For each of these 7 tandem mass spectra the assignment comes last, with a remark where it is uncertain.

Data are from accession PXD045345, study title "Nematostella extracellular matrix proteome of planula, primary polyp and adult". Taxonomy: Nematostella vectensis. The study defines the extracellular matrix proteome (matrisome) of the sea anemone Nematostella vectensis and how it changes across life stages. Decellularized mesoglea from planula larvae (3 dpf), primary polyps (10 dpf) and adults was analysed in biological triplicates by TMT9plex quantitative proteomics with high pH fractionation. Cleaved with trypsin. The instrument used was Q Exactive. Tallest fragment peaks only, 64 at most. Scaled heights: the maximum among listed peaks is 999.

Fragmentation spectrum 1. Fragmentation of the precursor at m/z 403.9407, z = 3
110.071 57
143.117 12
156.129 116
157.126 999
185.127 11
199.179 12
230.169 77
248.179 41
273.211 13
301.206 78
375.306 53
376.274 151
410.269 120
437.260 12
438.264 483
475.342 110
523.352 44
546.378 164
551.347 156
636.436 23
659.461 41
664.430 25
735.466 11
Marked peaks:
y1+	376.274
y2+	475.342
y3+	546.378
y4+	659.461
b1+	301.206
b2+	438.264
b3+	551.347
b4+	664.430
b5+	735.466
a1+	273.211
a2+	410.269
a3+	523.352
a4+	636.436
internal-LA	185.127
immonium H	110.071
intact tag	230.169
Candidates:
1. [+229.1629]-AHLLAVK[+229.1629] - 0.98

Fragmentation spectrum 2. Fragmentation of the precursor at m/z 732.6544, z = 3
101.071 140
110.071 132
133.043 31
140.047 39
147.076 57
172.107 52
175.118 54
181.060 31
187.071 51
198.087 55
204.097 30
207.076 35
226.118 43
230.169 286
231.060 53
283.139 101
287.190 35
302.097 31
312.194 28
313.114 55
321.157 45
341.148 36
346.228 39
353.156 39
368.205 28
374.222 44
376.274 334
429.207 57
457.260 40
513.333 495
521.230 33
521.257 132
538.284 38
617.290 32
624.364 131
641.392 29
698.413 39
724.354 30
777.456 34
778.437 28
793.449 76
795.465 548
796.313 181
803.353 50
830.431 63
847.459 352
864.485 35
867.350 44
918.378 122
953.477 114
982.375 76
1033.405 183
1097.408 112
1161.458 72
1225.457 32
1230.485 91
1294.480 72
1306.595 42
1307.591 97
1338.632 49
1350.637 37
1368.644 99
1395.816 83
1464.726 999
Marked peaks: no ion series assigned
Candidates: none found

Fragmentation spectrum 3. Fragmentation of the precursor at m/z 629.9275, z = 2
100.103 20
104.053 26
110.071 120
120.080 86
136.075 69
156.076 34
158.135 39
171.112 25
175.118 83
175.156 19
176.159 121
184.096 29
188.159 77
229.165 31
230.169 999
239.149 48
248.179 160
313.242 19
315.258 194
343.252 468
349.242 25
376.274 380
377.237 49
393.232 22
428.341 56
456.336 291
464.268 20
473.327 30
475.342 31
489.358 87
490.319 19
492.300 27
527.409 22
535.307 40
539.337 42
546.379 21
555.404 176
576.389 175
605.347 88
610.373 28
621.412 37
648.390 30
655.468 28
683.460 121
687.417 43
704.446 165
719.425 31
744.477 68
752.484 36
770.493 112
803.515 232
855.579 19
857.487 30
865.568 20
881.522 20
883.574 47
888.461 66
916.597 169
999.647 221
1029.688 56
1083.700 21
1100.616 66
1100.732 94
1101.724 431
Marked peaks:
y1+	376.274
y2+	489.358
y3+	576.389
y4+	704.446
y5+	803.515
y6+	916.597
b1+	343.252
b2+	456.336
b3+	555.404
b4+	683.460
b5+	770.493
b6+	883.574
y4-NH3+	687.417
b5-H2O+	752.484
b6-H2O+	865.568
a1+	315.258
a2+	428.341
a3+	527.409
a4+	655.468
a6+	855.579
parent-NH3++	621.412
intact tag	230.169
Candidates:
1. [+229.1629]-LIVQSIK[+229.1629] - 0.75
2. [+229.1629]-LLVQSLK[+229.1629] - 0.15

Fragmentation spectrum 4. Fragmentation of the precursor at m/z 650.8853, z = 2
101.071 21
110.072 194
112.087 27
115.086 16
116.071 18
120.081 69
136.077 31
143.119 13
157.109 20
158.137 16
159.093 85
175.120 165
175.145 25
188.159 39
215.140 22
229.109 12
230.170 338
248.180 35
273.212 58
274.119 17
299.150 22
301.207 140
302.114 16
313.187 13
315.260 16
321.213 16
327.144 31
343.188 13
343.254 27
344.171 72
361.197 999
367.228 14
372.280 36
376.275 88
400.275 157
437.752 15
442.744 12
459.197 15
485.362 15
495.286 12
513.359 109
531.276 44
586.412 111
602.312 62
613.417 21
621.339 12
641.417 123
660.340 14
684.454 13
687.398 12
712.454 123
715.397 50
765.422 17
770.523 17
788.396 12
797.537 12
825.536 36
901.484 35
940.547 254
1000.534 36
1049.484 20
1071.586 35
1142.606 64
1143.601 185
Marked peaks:
y1+	175.120
y2+	361.197
y5+	660.340
y6+	788.396
y7+	901.484
b1+	301.207
b2+	400.275
b3+	513.359
b4+	641.417
b5+	712.454
b6+	825.536
y1-H2O+	157.109
y2-H2O+	343.188
y2-NH3+	344.171
y3-NH3+	459.197
a1+	273.212
a2+	372.280
a3+	485.362
a5+	684.454
a6+	797.537
internal-DW-CO	274.119
internal-DW	302.114
internal-LQA	313.187
immonium Q	101.071
immonium R-NH3	112.087
immonium W	159.093
intact tag	230.170
Candidates:
1. [+229.1629]-AVLQAIDWR - 0.98

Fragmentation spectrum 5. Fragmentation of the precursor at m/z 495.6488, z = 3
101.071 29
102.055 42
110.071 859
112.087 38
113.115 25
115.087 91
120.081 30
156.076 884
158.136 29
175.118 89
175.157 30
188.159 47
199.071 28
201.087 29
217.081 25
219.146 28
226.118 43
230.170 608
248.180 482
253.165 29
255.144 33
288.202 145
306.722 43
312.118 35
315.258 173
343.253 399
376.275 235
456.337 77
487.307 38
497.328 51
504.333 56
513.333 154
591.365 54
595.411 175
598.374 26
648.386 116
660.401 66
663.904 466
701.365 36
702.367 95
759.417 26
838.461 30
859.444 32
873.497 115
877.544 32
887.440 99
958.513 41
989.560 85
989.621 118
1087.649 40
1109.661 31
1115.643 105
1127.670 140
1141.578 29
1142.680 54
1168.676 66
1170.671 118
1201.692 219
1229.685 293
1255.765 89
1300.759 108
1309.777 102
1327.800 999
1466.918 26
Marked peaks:
y1+	376.275
y2+	504.333
y3+	591.365
y4+	648.386
y6+	873.497
y8+	1142.680
b1+	343.253
b2+	456.337
b3++	306.722
b8+	1109.661
y2-NH3+	487.307
y5-NH3+	759.417
b3-NH3+	595.411
b6-NH3+	877.544
a1+	315.258
immonium Q	101.071
immonium R-NH3	112.087
intact tag	230.170
Candidates:
1. [+229.1629]-LIRPQGSQK[+229.1629] - 0.99

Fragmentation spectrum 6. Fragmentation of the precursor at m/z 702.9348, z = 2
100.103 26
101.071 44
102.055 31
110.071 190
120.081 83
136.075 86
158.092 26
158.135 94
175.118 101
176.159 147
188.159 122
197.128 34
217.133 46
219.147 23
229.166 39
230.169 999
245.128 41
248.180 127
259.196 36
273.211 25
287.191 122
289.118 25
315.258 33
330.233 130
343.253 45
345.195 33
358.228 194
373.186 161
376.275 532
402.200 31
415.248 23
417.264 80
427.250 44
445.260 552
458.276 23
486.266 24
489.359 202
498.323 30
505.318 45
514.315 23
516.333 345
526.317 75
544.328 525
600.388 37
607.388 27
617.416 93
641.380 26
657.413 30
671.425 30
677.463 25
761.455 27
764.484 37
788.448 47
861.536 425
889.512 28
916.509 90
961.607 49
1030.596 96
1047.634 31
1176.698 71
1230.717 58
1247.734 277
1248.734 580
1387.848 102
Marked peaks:
y1+	376.275
y2+	489.359
y3+	617.416
y4+	764.484
y5+	861.536
y7+	1047.634
b1+	287.191
b2+	358.228
b3+	445.260
b4+	544.328
b5+	641.380
b6+	788.448
b7+	916.509
y3-NH3+	600.388
b3-H2O+	427.250
b4-H2O+	526.317
a1+	259.196
a2+	330.233
a3+	417.264
a4+	516.333
internal-VP	197.128
internal-PF-CO	217.133
internal-PF	245.128
internal-PFQ	373.186
internal-PFQI	486.266
immonium Q	101.071
immonium F	120.081
intact tag	230.169
Candidates:
1. [+229.1629]-GASVPFQIK[+229.1629] - 0.99

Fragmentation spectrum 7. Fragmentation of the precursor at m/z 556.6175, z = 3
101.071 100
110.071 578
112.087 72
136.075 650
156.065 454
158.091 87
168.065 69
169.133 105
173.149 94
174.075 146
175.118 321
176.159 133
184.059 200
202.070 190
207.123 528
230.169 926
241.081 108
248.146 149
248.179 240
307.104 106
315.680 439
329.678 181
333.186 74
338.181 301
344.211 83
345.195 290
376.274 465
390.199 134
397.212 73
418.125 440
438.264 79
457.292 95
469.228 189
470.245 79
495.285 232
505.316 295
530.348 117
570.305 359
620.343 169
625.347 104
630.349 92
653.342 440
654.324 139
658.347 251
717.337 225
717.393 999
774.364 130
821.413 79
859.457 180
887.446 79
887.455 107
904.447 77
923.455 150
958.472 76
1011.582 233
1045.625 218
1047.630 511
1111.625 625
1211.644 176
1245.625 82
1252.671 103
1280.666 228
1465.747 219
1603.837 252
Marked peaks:
y1+	376.274
y2+	505.316
y3+	620.343
y4+	717.393
b1+	345.195
b4+	570.305
b5+	717.337
b5-CH4SO+	653.342
b7-CH4SO+	887.455
immonium H	110.071
intact tag	230.169
Candidates:
1. [+229.1629]-DPAGM[+15.9949]PHPDEK[+229.1629] - 0.90